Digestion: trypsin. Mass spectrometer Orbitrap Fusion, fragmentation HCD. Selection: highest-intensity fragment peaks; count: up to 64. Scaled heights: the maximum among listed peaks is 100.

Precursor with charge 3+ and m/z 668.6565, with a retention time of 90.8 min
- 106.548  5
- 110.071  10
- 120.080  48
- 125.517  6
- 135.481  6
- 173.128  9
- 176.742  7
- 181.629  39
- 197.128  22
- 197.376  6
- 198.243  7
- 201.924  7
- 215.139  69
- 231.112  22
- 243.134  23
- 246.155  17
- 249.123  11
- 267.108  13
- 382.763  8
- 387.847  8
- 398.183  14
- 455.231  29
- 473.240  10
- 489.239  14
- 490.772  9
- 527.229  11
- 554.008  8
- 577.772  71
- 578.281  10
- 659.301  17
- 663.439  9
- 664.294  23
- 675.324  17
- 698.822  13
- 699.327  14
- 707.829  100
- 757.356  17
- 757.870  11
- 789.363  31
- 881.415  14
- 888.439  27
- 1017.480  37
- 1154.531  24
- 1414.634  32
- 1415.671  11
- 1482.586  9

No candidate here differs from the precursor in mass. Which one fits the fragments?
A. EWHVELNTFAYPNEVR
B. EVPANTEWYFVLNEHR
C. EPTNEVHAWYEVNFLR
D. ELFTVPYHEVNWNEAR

Answer D: ELFTVPYHEVNWNEAR.

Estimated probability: 0.99
Peak assignments:
110.071,imm H
120.080,imm F
197.128,VP internal
215.139,a2
231.112,FT-H2O internal
243.134,b2
246.155,y2
249.123,FT internal
267.108,HE internal
398.183,PYH internal
473.240,b4-H2O
489.239,y4
577.772,y9++
659.301,y10++
675.324,y5
698.822,y11-H2O++
699.327,y11-NH3++
707.829,y11++
757.356,y12++
789.363,y6
881.415,y14++
888.439,y7
1017.480,y8
1154.531,y9
1414.634,y11